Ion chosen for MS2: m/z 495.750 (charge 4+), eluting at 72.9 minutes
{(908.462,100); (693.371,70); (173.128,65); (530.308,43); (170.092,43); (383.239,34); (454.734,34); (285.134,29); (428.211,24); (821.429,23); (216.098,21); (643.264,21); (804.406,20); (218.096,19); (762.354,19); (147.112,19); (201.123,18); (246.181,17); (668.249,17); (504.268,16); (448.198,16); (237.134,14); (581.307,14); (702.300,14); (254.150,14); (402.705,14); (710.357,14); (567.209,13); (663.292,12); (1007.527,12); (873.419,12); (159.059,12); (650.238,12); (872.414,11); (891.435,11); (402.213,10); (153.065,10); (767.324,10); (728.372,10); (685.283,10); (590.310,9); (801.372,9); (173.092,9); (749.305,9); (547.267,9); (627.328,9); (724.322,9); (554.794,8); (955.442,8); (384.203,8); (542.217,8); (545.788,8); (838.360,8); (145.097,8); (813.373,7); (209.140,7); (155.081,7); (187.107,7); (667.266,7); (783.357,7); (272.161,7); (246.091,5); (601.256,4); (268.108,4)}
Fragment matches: 145.097 int AT-28 | 147.112 y(1) | 155.081 int AT-18 | 173.092 int AT | 173.128 int TV-28 | 187.107 int VS | 201.123 int TV | 209.140 int HV-28 | 216.098 int SQ | 218.096 a(2) | 237.134 int HV | 246.091 b(2) | 246.181 y(2) | 254.150 int ATV-18 | 272.161 int ATV | 285.134 int FH | 383.239 y(3) | 384.203 int FHV | 402.705 y(6)-17(2+) | 448.198 int YFH | 454.734 y(7)(2+) | 504.268 y(8)(2+) | 530.308 y(4) | 545.788 y(9)-18(2+) | 547.267 int YFHV | 554.794 y(9)(2+) | 581.307 y(10)-18(2+) | 590.310 y(10)(2+) | 601.256 b(5) | 693.371 y(5) | 702.300 b(6) | 783.357 b(7)-18 | 801.372 b(7) | 804.406 y(6)-17 | 821.429 y(6) | 872.414 b(8) | 873.419 b(8) iso1 | 891.435 y(7)-17 | 908.462 y(7) | 955.442 b(9)-18 | 1007.527 y(8)
Top hit: NMFHATVATVSQYFHVK
Estimated confidence: almost certain
Runners-up: none in contention
Modifications: none
Molecular formula: C91H134N24O24S
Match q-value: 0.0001
Residues the ladder does not order: N1-M2, F3-A5

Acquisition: In terms of species, the sample is from Mus musculus. Sample details: material: macrophages; treatment: lipopolysaccharide; extract: K-ε-GG ubiquitin remnant peptide enrichment. The enzyme used for digestion was trypsin. Acquired on Q Exactive with HCD.